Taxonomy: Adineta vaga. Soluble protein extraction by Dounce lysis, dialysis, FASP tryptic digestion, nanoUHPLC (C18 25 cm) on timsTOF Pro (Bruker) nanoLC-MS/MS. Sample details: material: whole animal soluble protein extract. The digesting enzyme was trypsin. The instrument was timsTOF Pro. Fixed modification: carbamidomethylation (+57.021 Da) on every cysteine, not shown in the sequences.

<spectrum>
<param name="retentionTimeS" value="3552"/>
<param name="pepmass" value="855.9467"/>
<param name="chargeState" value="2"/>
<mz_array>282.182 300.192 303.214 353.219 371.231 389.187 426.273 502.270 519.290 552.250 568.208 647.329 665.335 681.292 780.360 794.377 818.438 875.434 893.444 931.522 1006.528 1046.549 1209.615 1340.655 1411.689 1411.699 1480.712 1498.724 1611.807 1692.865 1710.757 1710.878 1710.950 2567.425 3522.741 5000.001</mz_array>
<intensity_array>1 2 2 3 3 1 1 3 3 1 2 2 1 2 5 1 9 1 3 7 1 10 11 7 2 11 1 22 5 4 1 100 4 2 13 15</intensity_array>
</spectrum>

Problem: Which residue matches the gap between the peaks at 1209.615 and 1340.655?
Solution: They sit 131.040 apart, and that matches methionine (M) (residue mass 131.040).

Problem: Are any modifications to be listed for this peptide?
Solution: Negative.

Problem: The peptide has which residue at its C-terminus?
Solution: Lysine (K).

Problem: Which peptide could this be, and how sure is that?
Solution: VISAMYDLIGETDRK, 0.99

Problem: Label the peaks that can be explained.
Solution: [(282.182, "b3-H2O"), (300.192, "b3"), (303.214, "y2"), (353.219, "b4-H2O"), (371.231, "b4"), (502.270, "b5"), (519.290, "y4"), (647.329, "b6-H2O"), (665.335, "b6"), (780.360, "b7"), (818.438, "y7"), (875.434, "b8-H2O"), (893.444, "b8"), (931.522, "y8"), (1006.528, "b9"), (1046.549, "y9"), (1209.615, "y10"), (1340.655, "y11"), (1411.689, "y12"), (1480.712, "y13-H2O"), (1498.724, "y13"), (1611.807, "y14"), (1710.878, "precursor")]

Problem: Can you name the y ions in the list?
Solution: y2, y4, y7, y8, y9, y10, y11, y12, y13 and y14.

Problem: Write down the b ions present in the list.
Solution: b3, b4, b5, b6, b7, b8 and b9.